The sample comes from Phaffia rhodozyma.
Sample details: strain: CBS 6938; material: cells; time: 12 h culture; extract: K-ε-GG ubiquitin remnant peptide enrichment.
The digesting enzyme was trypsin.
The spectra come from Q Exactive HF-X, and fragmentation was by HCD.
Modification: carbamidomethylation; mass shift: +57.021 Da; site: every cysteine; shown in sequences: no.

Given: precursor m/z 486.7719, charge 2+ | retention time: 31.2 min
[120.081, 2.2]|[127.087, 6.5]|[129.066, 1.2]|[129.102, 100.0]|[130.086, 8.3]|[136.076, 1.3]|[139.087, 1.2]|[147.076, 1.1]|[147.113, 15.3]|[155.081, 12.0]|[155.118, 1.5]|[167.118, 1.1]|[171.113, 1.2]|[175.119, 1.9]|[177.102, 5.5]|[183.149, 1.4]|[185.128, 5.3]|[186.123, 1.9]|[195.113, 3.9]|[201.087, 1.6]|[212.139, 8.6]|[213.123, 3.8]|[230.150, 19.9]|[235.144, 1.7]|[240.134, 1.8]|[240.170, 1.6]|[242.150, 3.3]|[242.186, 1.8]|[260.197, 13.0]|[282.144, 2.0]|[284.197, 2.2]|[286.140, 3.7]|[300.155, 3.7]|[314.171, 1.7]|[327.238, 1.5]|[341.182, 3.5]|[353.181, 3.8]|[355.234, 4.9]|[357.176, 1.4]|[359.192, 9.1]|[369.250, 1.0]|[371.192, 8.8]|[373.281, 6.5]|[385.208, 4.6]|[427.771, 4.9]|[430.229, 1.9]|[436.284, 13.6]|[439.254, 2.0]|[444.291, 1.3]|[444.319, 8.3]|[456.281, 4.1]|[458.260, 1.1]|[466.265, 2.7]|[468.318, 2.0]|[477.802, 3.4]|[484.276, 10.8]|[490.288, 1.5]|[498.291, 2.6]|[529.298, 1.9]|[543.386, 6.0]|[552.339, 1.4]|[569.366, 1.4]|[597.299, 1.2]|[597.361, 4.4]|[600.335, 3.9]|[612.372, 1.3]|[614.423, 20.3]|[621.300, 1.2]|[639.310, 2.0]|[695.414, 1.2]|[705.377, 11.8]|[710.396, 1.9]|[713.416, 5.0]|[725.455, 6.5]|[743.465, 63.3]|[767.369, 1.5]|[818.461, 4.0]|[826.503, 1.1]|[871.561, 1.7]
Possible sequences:
- GPISQTELK, 99%
Modified residues: none
Calculated mass: 971.5288 Da
Error: +0.5 ppm
Explained intensity: 37%
Bonds covered: 6 of 8
Taxon: Phaffia rhodozyma
Measured neutral mass: 971.529 Da
Stretches of unproven order: S4-Q5, T6-E7
Explained peaks:
127.09 a2
129.10 y1-H2O
130.09 y1-NH3
147.11 y1
155.08 b2
240.17 a3
242.19 y2-H2O
260.20 y2
458.26 y8^2
490.29 y4
600.34 y5-H2O
705.38 y6
818.46 y7
Looks chimeric with: TKEAVALLK [z=2] - b2 230.15, b3 359.19, y3 373.28, b4 430.23, y4 444.32, b5 529.30, y5 543.39, y6 614.42, b7 713.42, y7 743.47, b8 826.50, y8 871.56